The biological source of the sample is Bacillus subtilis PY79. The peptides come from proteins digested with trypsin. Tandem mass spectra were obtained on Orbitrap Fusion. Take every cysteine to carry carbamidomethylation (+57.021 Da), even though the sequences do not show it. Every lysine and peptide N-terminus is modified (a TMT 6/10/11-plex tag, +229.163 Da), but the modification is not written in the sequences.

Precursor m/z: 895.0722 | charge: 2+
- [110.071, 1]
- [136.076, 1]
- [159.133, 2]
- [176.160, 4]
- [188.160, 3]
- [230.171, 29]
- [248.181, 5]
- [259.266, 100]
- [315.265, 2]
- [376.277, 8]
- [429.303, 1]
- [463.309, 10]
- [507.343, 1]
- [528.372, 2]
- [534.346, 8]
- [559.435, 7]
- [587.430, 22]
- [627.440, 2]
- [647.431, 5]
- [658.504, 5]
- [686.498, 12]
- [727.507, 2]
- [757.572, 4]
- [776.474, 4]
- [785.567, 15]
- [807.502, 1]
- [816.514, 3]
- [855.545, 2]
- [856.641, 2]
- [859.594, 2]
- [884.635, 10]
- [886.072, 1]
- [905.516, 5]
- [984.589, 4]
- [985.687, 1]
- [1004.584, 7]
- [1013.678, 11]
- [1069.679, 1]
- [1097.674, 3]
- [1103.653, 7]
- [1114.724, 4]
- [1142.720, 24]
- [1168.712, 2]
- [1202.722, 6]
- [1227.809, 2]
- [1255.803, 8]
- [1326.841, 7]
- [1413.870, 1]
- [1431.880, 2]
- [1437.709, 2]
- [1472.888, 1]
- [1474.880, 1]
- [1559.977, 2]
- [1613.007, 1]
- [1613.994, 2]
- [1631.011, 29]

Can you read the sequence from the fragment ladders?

The precursor, m/z 895.0722 with charge state 2+, has neutral mass 1788.130 Da.

Beginning at water plus a proton (19.018), read the y ions from the C-terminus:
y1 376.277: +357.259 = K(+229.16)
y2 463.309: +87.032 = S
y3 534.346: +71.037 = A
y4 647.431: +113.085 = L/I
y5 776.474: +129.043 = E
y6 905.516: +129.042 = E
y7 1004.584: +99.068 = V
y8 1103.653: +99.069 = V
y9 1202.722: +99.069 = V
MH+ - last y ion: 586.42 = K(+229.16) with the terminal +229.16

With a proton (1.007) as the starting point, the b ladder from the N-terminus reads:
b1 587.430: +586.423 = K(+229.16) with the terminal +229.16
b2 686.498: +99.068 = V
b3 785.567: +99.069 = V
b4 884.635: +99.068 = V
b5 1013.678: +129.043 = E
b6 1142.720: +129.042 = E
b7 1255.803: +113.083 = L/I
b8 1326.841: +71.038 = A
b9 1413.870: +87.029 = S
Final b -> MH+ less water: 357.26 = K(+229.16)

Calculated mass 1788.133 Da; matched peptide KVVVEEIASK. The masses do not tell L from I, so that choice is not read from the ladders.

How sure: very high
Fragment assignments: 230.171 (tag ion), 376.277 (y1), 463.309 (y2), 507.343 (b5(2+)), 534.346 (y3), 559.435 (a1), 587.430 (b1), 647.431 (y4), 658.504 (a2), 686.498 (b2), 757.572 (a3), 776.474 (y5), 785.567 (b3), 856.641 (a4), 884.635 (b4), 886.072 (precursor-H2O(2+)), 905.516 (y6), 985.687 (a5), 1004.584 (y7), 1013.678 (b5), 1103.653 (y8), 1114.724 (a6), 1142.720 (b6), 1202.722 (y9), 1227.809 (a7), 1255.803 (b7), 1326.841 (b8), 1413.870 (b9)